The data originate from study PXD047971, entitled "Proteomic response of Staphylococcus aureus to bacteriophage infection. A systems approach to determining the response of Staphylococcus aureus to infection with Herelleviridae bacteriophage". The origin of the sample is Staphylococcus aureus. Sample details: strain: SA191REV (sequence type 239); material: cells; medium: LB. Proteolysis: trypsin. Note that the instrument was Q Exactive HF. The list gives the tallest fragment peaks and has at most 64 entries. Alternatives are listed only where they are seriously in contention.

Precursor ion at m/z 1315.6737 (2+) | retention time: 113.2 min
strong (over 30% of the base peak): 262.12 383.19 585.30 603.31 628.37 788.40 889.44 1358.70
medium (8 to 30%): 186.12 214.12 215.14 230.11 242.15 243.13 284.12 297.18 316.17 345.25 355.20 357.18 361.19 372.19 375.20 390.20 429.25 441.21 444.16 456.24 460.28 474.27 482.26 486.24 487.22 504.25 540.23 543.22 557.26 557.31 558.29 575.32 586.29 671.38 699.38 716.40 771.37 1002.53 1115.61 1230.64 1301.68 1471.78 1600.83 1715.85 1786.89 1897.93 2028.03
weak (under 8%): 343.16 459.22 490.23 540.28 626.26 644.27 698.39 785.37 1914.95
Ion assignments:
- int(NV-28), 186.12
- int(NV), 214.12
- a(2), 215.14
- int(IQ), 242.15
- b(2), 243.13
- int(FN), 262.12
- int(PAD), 284.12
- y(3), 345.25
- int(IGAD), 357.18
- int(FNV), 361.19
- b(3)-18, 372.19
- int(LFN), 375.20
- int(PADV), 383.19
- b(3), 390.20
- int(C[+57.0215]PAD), 444.16
- y(4), 460.28
- int(LFNV), 474.27
- int(PADVV), 482.26
- b(4)-18, 486.24
- b(4)-17, 487.22
- b(4), 504.25
- a(5), 575.32
- b(5)-18, 585.30
- b(5)-17, 586.29
- b(5), 603.31
- y(6), 628.37
- b(6)-18, 698.39
- b(6)-17, 699.38
- b(6), 716.40
- y(7)-17, 771.37
- y(7), 788.40
- y(8), 889.44
- y(9), 1002.53
- y(10), 1115.61
- y(11), 1230.64
- y(12), 1301.68
- y(13), 1358.70
- y(14), 1471.78
- y(15), 1600.83
- y(16), 1715.85
- y(17), 1786.89
- y(18)-17, 1897.93
- y(18), 1914.95
- y(19), 2028.03
Suggested sequence: ELFNVIQADEIGADIITC[+57.0215]PADVVK (almost certain)
PTMs: carbamidomethylation on C18
Chemical formula: C116H188N28O39S
Calculated monoisotopic mass: 2629.3309 Da
Precursor mass error: +0.7 ppm
Backbone bonds with an ion: 19 of 23
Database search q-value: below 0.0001
Observed mass: 2629.333 Da
Order not shown by the fragments: E1-L2, P19-A20, V22-K24